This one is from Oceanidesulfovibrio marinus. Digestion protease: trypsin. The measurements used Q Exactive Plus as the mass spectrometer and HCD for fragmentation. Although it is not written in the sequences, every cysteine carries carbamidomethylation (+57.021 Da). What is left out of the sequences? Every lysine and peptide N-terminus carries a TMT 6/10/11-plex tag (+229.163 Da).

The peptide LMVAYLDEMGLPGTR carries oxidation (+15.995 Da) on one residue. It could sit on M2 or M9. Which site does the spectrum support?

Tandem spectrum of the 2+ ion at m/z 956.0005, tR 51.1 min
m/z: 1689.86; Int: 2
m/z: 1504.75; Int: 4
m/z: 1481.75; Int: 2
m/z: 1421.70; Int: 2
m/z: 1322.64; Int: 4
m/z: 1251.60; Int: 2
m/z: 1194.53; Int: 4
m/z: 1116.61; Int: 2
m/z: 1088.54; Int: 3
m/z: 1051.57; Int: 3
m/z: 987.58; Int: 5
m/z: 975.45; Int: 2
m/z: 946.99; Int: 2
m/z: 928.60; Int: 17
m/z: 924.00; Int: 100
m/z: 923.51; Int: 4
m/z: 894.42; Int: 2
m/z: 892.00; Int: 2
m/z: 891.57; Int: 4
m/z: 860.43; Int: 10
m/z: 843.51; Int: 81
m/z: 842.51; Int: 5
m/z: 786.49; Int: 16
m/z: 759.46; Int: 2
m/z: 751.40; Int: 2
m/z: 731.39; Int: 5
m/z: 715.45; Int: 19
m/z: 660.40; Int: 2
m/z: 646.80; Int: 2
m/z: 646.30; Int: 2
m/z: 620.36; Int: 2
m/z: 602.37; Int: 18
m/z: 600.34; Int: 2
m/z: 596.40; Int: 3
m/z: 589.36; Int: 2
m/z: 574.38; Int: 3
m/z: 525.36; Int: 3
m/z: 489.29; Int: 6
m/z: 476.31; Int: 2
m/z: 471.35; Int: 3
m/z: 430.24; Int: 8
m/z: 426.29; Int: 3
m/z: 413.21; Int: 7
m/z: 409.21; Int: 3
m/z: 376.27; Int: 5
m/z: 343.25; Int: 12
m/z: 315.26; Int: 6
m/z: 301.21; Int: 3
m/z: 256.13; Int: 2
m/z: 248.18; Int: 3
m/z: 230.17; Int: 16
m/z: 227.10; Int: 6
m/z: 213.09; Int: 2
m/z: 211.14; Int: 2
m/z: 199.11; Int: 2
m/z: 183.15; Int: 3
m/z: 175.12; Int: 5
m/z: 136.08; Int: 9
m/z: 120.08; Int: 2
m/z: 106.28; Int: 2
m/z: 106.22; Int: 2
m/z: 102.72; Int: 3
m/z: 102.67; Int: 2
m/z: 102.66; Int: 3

Site = M2; peptide = LM(ox)VAYLDEMGLPGTR. With the modification on M2 there is a fit to y7 at 731.39, y8 at 860.43 and y12 at 1322.64; with it on M9 there is not.

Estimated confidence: 99%
Assignments:
imm Y: 136.08
y1: 175.12
tag ion: 230.17
a1: 315.26
b1: 343.25
y4-NH3: 413.21
b2-CH4SO: 426.29
y4: 430.24
b3-CH4SO: 525.36
b3: 589.36
b4-CH4SO: 596.40
y6: 600.34
b4: 660.40
y7: 731.39
b5-CH4SO: 759.46
y8: 860.43
p-CH4SO++: 924.00
p-H2O++: 946.99
y9: 975.45
b7-CH4SO: 987.58
b7: 1051.57
y10: 1088.54
b8-CH4SO: 1116.61
y11: 1251.60
y12: 1322.64
y13: 1421.70
b11: 1481.75
y14-CH4SO: 1504.75